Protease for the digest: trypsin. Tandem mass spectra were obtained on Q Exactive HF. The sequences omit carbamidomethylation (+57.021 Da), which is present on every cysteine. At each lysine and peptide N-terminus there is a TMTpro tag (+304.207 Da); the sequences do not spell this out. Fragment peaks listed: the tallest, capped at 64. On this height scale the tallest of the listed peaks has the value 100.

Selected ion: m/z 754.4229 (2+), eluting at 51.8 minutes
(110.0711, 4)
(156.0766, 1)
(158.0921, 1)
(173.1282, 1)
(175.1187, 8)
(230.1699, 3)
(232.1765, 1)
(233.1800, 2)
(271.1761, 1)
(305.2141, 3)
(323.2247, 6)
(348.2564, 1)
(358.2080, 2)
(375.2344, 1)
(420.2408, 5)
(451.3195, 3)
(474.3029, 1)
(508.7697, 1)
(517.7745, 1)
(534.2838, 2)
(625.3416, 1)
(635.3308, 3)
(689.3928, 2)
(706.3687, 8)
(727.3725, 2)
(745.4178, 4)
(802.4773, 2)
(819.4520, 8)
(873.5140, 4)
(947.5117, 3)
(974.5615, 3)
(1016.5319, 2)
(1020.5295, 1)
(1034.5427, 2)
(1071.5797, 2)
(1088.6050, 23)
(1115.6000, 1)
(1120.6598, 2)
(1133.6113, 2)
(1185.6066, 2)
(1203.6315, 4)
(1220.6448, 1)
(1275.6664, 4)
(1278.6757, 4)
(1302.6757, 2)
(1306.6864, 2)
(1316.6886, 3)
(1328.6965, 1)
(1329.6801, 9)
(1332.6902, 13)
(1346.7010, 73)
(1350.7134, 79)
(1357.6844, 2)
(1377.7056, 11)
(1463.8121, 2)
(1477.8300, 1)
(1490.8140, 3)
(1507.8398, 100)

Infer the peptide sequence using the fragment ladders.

Precursor neutral mass is 1506.831 Da (m/z 754.4229, charge state 2+).

The y series goes from the C-terminus, and its starting value is water plus a proton (19.018):
y1 175.1187: +156.1009 = R
y3 375.2344: +200.1157 = possibly L/I + S, or T + V (order not shown)
y4 474.3029: +99.0685 = V
y6 689.3928: +215.0899 = possibly N + T, or Q + S (order not shown)
y7 802.4773: +113.0845 = L/I
y8 873.5140: +71.0367 = A
y9 974.5615: +101.0475 = T
y10 1088.6050: +114.0435 = N
The whole peptide (MH+) lies 419.23 above the last y ion, matching a mass that would fit D, after taking off the terminal +304.21

b series from the N-terminal end, starting value H+ (1.007):
b1 420.2408: +419.2335 = a mass that would fit D, after taking off the terminal +304.21
b2 534.2838: +114.0430 = N
b3 635.3308: +101.0470 = T
b4 706.3687: +71.0379 = A
b5 819.4520: +113.0833 = L/I
b6 947.5117: +128.0597 = Q
b7 1034.5427: +87.0310 = S
b8 1133.6113: +99.0686 = V
b9 1220.6448: +87.0335 = S
Last b ion to whole peptide (MH+, less water): 269.18 = possibly L/I + R (order not shown)

Between the cleavages of b 1220.6448 and y 175.1187, by the precursor mass: 113.08 = L/I

The steps fix <419.2335>NTALQSVSLR, where a mass stands for residues that they leave open. L is written for L/I.

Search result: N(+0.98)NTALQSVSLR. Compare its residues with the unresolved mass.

The gap of 419.2335 is (+304.21)-N(+0.98), calculated 419.234.
The whole peptide comes to 1506.833 Da, against 1506.831 measured.

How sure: near certain
Fragment ions:
158.09 → y1-NH3
175.12 → y1
271.18 → y2-NH3
305.21 → tag ion
358.21 → y3-NH3
375.23 → y3
420.24 → b1
474.30 → y4
534.28 → b2
635.33 → b3
689.39 → y6
706.37 → b4
745.42 → parent-H2O++
802.48 → y7
819.45 → b5
873.51 → y8
947.51 → b6
974.56 → y9
1016.53 → b7-H2O
1034.54 → b7
1071.58 → y10-NH3
1088.61 → y10
1115.60 → b8-H2O
1133.61 → b8
1220.64 → b9
1316.69 → b10-NH3
1507.84 → parent